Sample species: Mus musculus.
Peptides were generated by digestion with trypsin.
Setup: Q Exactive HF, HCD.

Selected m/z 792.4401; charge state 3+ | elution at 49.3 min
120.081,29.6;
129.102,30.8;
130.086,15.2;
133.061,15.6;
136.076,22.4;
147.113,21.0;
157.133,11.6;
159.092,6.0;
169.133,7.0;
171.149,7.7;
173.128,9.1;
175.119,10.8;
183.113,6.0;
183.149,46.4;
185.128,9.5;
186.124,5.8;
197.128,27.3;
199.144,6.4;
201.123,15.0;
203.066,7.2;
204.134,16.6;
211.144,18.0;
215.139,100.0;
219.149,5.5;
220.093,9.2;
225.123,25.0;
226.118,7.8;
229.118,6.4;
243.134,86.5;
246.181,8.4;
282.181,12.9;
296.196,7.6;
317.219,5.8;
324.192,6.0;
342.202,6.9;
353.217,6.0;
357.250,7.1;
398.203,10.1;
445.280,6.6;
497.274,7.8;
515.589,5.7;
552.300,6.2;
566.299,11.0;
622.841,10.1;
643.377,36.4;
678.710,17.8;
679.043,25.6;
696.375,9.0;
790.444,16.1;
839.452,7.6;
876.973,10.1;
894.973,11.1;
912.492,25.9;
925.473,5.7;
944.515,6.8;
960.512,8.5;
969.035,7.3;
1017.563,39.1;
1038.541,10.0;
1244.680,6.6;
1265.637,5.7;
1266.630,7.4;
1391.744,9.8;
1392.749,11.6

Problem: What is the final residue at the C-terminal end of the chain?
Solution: That is lysine (K).

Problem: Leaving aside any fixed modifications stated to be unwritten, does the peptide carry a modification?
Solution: No, none to report.

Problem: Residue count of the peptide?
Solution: Residue count: 21.

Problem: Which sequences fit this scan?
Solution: ELVPIAAQLDREHLFPTAQVK (confidence 99%)

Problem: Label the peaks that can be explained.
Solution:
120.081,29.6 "imm F";
129.102,30.8 "y1-H2O";
130.086,15.2 "y1-NH3";
133.061,15.6 "?";
136.076,22.4 "?";
147.113,21.0 "y1";
157.133,11.6 "int(IA-CO)";
159.092,6.0 "?";
169.133,7.0 "int(VP-CO)";
171.149,7.7 "?";
173.128,9.1 "?";
175.119,10.8 "?";
183.113,6.0 "?";
183.149,46.4 "int(PI-CO)";
185.128,9.5 "int(IA)";
186.124,5.8 "?";
197.128,27.3 "int(VP)";
199.144,6.4 "?";
201.123,15.0 "int(LD-CO)";
203.066,7.2 "?";
204.134,16.6 "?";
211.144,18.0 "int(PI)";
215.139,100.0 "a2";
219.149,5.5 "?";
220.093,9.2 "?";
225.123,25.0 "b2-H2O";
226.118,7.8 "?";
229.118,6.4 "int(LD)";
243.134,86.5 "b2";
246.181,8.4 "y2";
282.181,12.9 "int(PIA)";
296.196,7.6 "?";
317.219,5.8 "?";
324.192,6.0 "b3-H2O";
342.202,6.9 "b3";
353.217,6.0 "int(PIAA)";
357.250,7.1 "?";
398.203,10.1 "int(PTAQ)";
445.280,6.6 "y4";
497.274,7.8 "int(PTAQV)";
515.589,5.7 "?";
552.300,6.2 "?";
566.299,11.0 "?";
622.841,10.1 "?";
643.377,36.4 "y6";
678.710,17.8 "y18+++";
679.043,25.6 "y18+++ iso1";
696.375,9.0 "?";
790.444,16.1 "y7";
839.452,7.6 "?";
876.973,10.1 "y15++";
894.973,11.1 "?";
912.492,25.9 "y16++";
925.473,5.7 "?";
944.515,6.8 "?";
960.512,8.5 "y17-NH3++";
969.035,7.3 "y17++";
1017.563,39.1 "y18++";
1038.541,10.0 "?";
1244.680,6.6 "?";
1265.637,5.7 "?";
1266.630,7.4 "?";
1391.744,9.8 "?";
1392.749,11.6 "?"